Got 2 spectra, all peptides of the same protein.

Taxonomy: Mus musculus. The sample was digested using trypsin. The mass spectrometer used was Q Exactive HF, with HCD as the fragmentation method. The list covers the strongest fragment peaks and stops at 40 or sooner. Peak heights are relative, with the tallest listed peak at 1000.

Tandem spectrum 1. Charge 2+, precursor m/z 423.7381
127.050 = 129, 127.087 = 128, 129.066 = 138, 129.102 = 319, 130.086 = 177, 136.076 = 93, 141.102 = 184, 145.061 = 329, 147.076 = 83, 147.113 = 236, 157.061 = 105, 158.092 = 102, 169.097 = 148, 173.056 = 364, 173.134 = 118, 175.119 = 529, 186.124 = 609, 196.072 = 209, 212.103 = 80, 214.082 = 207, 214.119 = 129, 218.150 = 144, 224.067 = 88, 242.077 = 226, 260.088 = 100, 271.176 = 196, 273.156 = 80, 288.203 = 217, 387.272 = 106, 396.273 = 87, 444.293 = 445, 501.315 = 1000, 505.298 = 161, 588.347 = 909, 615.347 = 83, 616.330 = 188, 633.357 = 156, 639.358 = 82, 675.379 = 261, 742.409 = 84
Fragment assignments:
147.113: y1 +K
218.150: y2 +A
505.298: y5 +SSL
633.357: y6 +Q
214.119: b2 +NV
129.102: y1-H2O
130.086: y1-NH3
615.347: y6-H2O
616.330: y6-NH3
186.124: a2
Top candidate: NVQSSLAK [99%]
Further peaks fit a co-eluting peptide: DGSSGGVIR/2 at m/z 424.22, with b2 173.056, y1 175.119, b3 260.088, y2 288.203, y3 387.272, y4 444.293, y5 501.315, y6 588.347, y7 675.379

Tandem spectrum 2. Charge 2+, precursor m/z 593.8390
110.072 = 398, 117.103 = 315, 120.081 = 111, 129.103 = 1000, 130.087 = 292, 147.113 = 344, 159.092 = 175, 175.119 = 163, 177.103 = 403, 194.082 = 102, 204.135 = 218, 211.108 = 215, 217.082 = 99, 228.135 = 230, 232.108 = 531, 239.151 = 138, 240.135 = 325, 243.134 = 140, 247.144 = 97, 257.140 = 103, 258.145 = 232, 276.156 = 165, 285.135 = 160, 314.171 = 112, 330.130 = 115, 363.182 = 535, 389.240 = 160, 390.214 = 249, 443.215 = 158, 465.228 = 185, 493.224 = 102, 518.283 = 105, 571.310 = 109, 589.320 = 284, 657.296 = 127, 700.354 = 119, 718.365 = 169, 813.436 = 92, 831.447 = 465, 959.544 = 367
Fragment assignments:
147.113: y1 +K
276.156: y2 +E
389.240: y3 +L
518.283: y4 +E
589.320: y5 +A
718.365: y6 +E
831.447: y7 +L
959.544: y8 +K
228.135: b2 +VQ
129.103: y1-H2O
130.087: y1-NH3
258.145: y2-H2O
571.310: y5-H2O
700.354: y6-H2O
813.436: y7-H2O
211.108: b2-NH3
314.171: internal LEA
330.130: internal EAE
443.215: internal LEAE
Top candidate: VQKLEAELEK [99%]

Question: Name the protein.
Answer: Unconventional myosin-Va (Myo5c, E9Q1F5).